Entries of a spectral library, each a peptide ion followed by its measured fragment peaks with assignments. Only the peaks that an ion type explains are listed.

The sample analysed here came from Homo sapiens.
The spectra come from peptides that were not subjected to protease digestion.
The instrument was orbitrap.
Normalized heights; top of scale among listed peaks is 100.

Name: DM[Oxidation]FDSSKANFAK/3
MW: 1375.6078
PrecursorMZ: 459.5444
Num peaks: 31
120.0813 86 imm F
129.1025 95 y1-H2O
130.0866 36 y1-NH3
147.1130 45 y1
175.0719 5 int. SS
186.0879 5 int. AN
199.0716 38 b2-CH4SO
216.1342 4 int. SK
218.1500 19 y2
235.1076 15 int. FD-CO
262.1203 4 int. NF
263.0702 30 b2
263.1031 17 int. FD
295.1127 3 int. M[Oxidation]F
331.1889 3 y6-NH3 2+
333.1567 10 int. ANF
346.1396 3 b3-CH4SO
365.2196 10 y3
461.1679 3 b4-CH4SO
475.7351 3 y9-NH3 2+
479.2620 25 y4
533.2756 3 y5-NH3
550.2991 66 y5
678.3982 31 y6
765.4243 33 y7
852.4574 100 y8
949.4747 11 y9-H2O
967.4816 88 y9
1096.5499 8 y10-H2O
1114.5558 99 y10
1197.5908 22 y11-CH4SO
Conf.: 99%